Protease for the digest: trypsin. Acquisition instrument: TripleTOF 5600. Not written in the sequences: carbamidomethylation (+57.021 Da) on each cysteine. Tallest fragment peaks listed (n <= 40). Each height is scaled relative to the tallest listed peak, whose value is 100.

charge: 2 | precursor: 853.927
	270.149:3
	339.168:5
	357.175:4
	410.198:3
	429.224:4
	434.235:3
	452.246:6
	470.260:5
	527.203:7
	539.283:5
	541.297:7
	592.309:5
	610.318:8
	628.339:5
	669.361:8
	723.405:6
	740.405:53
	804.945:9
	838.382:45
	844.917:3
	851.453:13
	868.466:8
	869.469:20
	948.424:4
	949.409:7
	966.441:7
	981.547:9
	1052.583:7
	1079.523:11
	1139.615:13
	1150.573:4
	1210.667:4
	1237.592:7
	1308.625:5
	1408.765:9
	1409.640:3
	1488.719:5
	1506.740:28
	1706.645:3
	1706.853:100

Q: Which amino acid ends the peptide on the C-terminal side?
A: R (arginine).

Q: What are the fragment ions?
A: 357.175 int(PTAS) | 429.224 y(4)-H3PO4 | 452.246 b(5)-H2O | 470.260 b(5) | 527.203 y(4) | 539.283 b(6)-H2O | 541.297 int(PTASAL) | 610.318 b(7)-H2O | 628.339 b(7) | 723.405 b(8)-H2O | 740.405 y(7)-H3PO4 | 804.945 precursor-H3PO4 2+ | 838.382 y(7) | 844.917 precursor-H2O 2+ | 851.453 b(9)-H2O | 868.466 y(8)-H3PO4 | 869.469 b(9) | 948.424 y(8)-H2O | 949.409 y(8)-NH3 | 966.441 y(8) | 981.547 y(9)-H3PO4 | 1052.583 y(10)-H3PO4 | 1079.523 y(9) | 1139.615 y(11)-H3PO4 | 1150.573 y(10) | 1210.667 y(12)-H3PO4 | 1237.592 y(11) | 1308.625 y(12) | 1408.765 y(14)-H3PO4 | 1488.719 y(14)-H2O | 1506.740 y(14) | 1706.853 precursor

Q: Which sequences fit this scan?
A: SLPTASALQPTLS(+79.97)QGR
ID confidence: highly likely
Also possible: none in contention

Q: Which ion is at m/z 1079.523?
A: m/z 1079.523 is labelled y(9), which refers to the last 9 residues (LQPTLSQGR), charge 1+.

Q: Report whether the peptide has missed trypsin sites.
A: None were missed.

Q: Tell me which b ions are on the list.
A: b5, b7 and b9.

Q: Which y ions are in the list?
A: y4, y7, y8, y9, y10, y11, y12 and y14.